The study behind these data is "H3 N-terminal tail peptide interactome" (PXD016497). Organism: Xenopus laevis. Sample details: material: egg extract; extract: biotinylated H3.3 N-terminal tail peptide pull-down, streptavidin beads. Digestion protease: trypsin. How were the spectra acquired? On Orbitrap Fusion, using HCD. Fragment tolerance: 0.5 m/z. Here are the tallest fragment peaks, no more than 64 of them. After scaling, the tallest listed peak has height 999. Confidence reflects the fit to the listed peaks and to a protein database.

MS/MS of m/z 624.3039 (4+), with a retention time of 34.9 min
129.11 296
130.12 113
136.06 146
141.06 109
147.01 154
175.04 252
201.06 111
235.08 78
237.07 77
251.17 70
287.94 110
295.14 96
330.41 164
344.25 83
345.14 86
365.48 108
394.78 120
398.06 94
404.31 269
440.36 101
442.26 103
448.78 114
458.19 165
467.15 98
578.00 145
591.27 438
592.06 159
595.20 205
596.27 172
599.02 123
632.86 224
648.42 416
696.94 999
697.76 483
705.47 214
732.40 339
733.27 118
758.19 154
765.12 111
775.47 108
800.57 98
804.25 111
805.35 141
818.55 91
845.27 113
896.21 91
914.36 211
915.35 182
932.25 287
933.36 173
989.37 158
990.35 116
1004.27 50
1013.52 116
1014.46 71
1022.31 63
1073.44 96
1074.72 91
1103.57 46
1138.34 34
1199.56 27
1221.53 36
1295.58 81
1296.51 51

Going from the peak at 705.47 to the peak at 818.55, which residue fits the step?
Gap 113.08: leucine or isoleucine (L/I), residue mass 113.08.

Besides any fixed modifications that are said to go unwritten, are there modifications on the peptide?
Nope.

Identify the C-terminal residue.
Lysine, symbol K.

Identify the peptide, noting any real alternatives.
1. DSALHAYSSVAPPEHNIADDTRK, 0.99

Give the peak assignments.
136.06 immonium Y; 147.01 y1; 175.04 a2; 404.31 y3; 591.27 b12-H2O^2+; 595.20 b6; 648.42 y11^2+; 696.94 y12^2+; 705.47 y6; 732.40 y13^2+; 758.19 b7; 818.55 y7; 845.27 b8; 914.36 y8-H2O or b9-H2O; 932.25 b9 or y8; 1199.56 b12; 1295.58 y11

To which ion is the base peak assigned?
The signal at m/z 696.94 corresponds to y12^2+, namely the last 12 residues (PPEHNIADDTRK), charge 2+.

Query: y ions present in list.
y1, y3, y6, y7, y11, y12 and y13.

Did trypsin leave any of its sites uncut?
1, namely after R22.